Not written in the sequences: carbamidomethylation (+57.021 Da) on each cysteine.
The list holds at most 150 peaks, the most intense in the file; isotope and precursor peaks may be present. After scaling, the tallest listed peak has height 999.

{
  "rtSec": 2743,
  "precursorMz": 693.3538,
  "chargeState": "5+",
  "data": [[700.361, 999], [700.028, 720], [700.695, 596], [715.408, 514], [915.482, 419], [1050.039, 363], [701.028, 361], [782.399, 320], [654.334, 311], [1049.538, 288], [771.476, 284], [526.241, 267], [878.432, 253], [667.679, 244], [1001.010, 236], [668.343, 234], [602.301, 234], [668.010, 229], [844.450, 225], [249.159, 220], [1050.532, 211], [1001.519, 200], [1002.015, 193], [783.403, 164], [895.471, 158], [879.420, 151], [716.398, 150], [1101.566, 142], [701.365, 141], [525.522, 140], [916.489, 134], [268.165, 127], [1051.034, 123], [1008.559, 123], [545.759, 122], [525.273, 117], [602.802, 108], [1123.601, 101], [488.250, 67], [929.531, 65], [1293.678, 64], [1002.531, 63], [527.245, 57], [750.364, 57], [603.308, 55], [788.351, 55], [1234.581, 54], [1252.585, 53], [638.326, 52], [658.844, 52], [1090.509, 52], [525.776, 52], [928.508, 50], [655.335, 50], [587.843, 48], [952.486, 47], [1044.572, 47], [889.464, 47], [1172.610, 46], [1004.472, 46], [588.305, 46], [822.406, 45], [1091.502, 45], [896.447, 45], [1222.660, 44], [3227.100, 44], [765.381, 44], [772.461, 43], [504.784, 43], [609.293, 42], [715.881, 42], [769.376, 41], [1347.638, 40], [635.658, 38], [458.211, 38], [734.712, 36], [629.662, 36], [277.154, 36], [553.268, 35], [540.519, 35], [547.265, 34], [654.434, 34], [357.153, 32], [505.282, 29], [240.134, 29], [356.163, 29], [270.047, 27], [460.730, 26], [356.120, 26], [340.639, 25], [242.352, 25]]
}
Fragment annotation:
526.241  y4+
654.334  y5+ +K
782.399  y6+ +Q
895.471  y7+ +I
1008.559  y8+ +L
504.784  y8++
1123.601  y9+ +D
1222.660  y10+ +V
1293.678  y11+ +A
715.881  y12++ +H
952.486  y16++
1001.010  y17++ +P
667.679  y17+++
1049.538  y18++ +P
700.028  y18+++
277.154  b2+ +YL
750.364  b6+
878.432  b7+ +Q
1252.585  b10+ +WST
765.381  y6-NH3+
1234.581  b10-H2O+
1347.638  b11-H2O+
249.159  a2+
488.250  internal WSTL
505.282  y8++ iso1
527.245  y4+ iso1
655.335  y5+ iso1
668.010  y17+++ iso1
668.343  y17+++ iso2
700.361  y18+++ iso1
700.695  y18+++ iso2
701.028  y18+++ iso3
783.403  y6+ iso1
1001.519  y17++ iso1
1002.015  y17++ iso2
1050.039  y18++ iso1
1050.532  y18++ iso2
1051.034  y18++ iso3
Best candidate: YLDKTEQWSTLPPETKDHAVDLIQKGYMR, probability 99%
Mass error: +1.1 ppm | Share of listed intensity explained: 62% | Neutral mass: 3461.733 Da | Order taken from the database: Y1-L2, D3-E6, W8-T10, E14-D17, G26-R29

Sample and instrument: The sample was sourced from Homo sapiens. Conditions of this sample: material: urine; method: MStern blot, Q Exactive, 75 min gradient, DDA. Digestion protease: trypsin. The peptide ions were fragmented by HCD.